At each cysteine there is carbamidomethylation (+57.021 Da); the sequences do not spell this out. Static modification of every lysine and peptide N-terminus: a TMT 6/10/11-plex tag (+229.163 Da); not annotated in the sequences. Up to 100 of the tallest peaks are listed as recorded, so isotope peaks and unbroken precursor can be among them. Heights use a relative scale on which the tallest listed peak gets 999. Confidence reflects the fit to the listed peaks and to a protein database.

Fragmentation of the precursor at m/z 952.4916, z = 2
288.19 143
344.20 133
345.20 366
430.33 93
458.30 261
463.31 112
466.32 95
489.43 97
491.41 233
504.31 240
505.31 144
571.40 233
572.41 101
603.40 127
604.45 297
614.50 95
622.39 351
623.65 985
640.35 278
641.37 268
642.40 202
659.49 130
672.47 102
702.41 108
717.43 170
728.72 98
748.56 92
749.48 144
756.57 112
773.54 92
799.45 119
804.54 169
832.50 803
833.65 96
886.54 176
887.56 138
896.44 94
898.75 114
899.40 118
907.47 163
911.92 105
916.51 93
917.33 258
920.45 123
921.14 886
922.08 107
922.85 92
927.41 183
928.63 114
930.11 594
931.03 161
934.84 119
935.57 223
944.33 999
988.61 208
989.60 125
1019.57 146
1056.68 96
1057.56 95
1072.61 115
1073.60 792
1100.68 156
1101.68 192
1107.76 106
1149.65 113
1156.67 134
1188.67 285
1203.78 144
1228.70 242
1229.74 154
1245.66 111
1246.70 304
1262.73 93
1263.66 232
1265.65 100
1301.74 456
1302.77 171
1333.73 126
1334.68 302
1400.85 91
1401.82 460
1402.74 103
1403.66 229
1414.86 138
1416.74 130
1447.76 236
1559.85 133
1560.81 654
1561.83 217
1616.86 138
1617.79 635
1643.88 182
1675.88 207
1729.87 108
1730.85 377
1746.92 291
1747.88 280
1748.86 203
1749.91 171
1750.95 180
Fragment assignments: 504.31 [y4], 804.54 [y7 +QGD], 988.61 [y9 +AI], 1262.73 [y11 +NC], 1333.73 [y12 +A], 1559.85 [y14 +LL], 345.20 [b1 +D], 458.30 [b2 +L], 571.40 [b3 +L], 642.40 [b4 +A], 756.57 [b5 +N], 916.51 [b6 +C], 1100.68 [b8 +AI], 1228.70 [b9 +Q], 1400.85 [b11 +GD], 1729.87 [b14 +LES], 430.33 [a2], 614.50 [a4], 1072.61 [a8], 899.40 [b6-NH3 or y8-H2O], 944.33 [precursor-NH3++], 572.41 [b3 M+1], 989.60 [y9 M+1], 1229.74 [b9 M+1]
Possible sequences:
#1 DLLANCAIQGDLESR: confident
Modifications: only the fixed ones
Share of listed intensity explained: 21%
Bond coverage: 10 of 14
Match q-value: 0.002
Protein's organism: Homo sapiens
Stretches of unproven order: A7-I8, G10-D11, L12-S14

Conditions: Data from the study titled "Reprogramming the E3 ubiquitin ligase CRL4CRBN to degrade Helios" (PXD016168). The origin of the sample is Homo sapiens. Conditions of this sample: run type: fraction series; strain: Jurkat; material: cells; health: T-cell acute lymphoblastic leukemia cell line; time: 4 hours; tmt channels: vehicle (DMSO) x3, ALV1 1 µM, ALV2 1 µM; fraction: 11. Proteins were cut into peptides with trypsin. Acquisition: CID on Orbitrap Fusion Lumos. MS2 resolution: low (0.5 m/z tolerance).